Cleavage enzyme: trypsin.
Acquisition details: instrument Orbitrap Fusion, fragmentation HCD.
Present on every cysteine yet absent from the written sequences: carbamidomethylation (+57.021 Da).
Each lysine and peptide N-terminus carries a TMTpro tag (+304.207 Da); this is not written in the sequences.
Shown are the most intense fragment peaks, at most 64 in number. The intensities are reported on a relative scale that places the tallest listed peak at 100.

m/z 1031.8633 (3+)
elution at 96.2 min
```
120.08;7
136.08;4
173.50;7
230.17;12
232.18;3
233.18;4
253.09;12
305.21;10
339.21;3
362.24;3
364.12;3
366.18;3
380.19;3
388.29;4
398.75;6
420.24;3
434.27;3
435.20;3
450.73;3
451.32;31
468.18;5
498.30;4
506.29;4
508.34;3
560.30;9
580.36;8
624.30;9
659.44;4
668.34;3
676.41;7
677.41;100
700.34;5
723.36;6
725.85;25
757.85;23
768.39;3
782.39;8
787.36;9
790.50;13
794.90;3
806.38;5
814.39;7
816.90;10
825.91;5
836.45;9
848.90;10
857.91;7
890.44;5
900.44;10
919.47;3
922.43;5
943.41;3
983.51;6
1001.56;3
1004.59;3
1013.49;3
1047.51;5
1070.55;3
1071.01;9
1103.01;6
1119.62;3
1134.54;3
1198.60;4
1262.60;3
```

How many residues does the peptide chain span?
Residues: 21.

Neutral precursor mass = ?
The neutral mass is 3092.568 Da, from (m/z − 1.00728) × 3.

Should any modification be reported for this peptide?
Reportable modification: yes; oxidation on M2.

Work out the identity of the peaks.
451.32 -> y1 | 580.36 -> y2 | 677.41 -> y3 | 339.21 -> y3++ | 790.50 -> y4 | 1004.59 -> y6 | 1119.62 -> y7 | 362.24 -> b1 | 624.30 -> b3 | 787.36 -> b4 | 900.44 -> b5 | 1047.51 -> b6 | 1134.54 -> b7 | 1262.60 -> b8 | 700.34 -> b9++ | 757.85 -> b10++ | 814.39 -> b11++ | 857.91 -> b12++ | 1103.01 -> b16++ | 560.30 -> b3-CH4SO | 723.36 -> b4-CH4SO | 836.45 -> b5-CH4SO | 983.51 -> b6-CH4SO | 1070.55 -> b7-CH4SO | 1198.60 -> b8-CH4SO | 848.90 -> b12-H2O++ | 922.43 -> b13-H2O++ | 253.09 -> int. HD | 366.18 -> int. HDL | 468.18 -> int. SQHD | 120.08 -> imm. F | 136.08 -> imm. Y | 305.21 -> tag ion

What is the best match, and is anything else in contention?
1) GM(ox)DYLFSQHDLSFLDDVIPEK	secure